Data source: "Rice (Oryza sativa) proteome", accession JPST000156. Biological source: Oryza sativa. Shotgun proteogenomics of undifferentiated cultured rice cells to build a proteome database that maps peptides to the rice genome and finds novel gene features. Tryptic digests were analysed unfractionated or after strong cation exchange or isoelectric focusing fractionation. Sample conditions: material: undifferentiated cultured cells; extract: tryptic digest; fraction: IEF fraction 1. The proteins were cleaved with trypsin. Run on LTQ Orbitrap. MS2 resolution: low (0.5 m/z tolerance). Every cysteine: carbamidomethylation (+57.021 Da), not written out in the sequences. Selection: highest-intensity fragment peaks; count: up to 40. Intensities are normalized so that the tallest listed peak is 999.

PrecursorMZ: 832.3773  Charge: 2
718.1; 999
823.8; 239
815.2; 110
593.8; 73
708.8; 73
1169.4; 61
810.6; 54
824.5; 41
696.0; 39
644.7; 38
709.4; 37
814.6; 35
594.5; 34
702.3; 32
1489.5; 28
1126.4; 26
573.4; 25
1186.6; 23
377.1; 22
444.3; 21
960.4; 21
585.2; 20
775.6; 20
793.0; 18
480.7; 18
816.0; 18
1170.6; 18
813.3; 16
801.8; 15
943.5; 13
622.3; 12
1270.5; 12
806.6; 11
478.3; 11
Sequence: NDFTPEEEEEIRR
How sure: 0.99
Other candidates: -
Modifications: none
Precursor mass error: -5.1 ppm
Bond coverage: 8 of 12
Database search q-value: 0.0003
Measured neutral mass: 1662.740 Da
Order not shown by the fragments: N1-D2, P5-E6, I11-R12
Assigned peaks: b3 (377.1); y3 (444.3); y4 (573.4); y9^2+ (593.8); y5 (702.3); y11-H2O^2+ (708.8); y11^2+ (718.1); b7-H2O (815.2); b7-H2O iso1 (816.0); y7 (960.4); y9 (1186.6); b12 (1489.5)